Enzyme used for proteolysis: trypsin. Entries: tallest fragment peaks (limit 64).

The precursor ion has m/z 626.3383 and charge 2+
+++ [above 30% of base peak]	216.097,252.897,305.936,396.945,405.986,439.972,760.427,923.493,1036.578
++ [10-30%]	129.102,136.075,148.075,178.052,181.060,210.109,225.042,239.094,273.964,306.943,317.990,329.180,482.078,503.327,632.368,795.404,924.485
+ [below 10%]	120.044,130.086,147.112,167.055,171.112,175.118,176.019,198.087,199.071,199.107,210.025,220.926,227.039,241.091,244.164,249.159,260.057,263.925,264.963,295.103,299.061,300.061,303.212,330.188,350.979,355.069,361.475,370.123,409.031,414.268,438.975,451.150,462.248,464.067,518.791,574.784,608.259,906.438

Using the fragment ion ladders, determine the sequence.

The precursor is at m/z 626.3383, its charge is 2+, and its neutral mass is 1250.662 Da.

The y series goes from the C-terminus, and its starting value is water plus a proton (19.018):
y1 147.112: +128.094 = K
y2 303.212: +156.100 = R
y4 503.327: +200.115 = possibly L/I + S, or T + V
y5 632.368: +129.041 = E
y6 760.427: +128.059 = Q
y7 923.493: +163.066 = Y
y8 1036.578: +113.085 = L/I
How far from the last y ion to MH+? 215.09 = possibly N + T, or Q + S

b-ion ladder, read starting at the N-terminus, from a single proton (1.007):
b2 216.097: +215.090 = possibly N + T, or Q + S
b3 329.180: +113.083 = L/I

These steps get as far as <gap 215.090>LYQE<gap 200.115>RK, leaving the gaps open. L = Leu or Ile.

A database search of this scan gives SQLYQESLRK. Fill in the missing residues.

215.090 = SQ (calculated 215.091)
200.115 = SL (calculated 200.116)
Calculated mass 1250.662 Da; observed 1250.662 Da.

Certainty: confident, 99%
Interpreted peaks: 129.10 (y1-H2O) | 130.09 (y1-NH3) | 136.08 (imm(Y)) | 147.11 (y1) | 198.09 (b2-H2O) | 199.07 (b2-NH3) | 216.10 (b2) | 303.21 (y2) | 329.18 (b3) | 462.25 (y7(2+)) | 503.33 (y4) | 518.79 (y8(2+)) | 632.37 (y5) | 760.43 (y6) | 923.49 (y7) | 1036.58 (y8)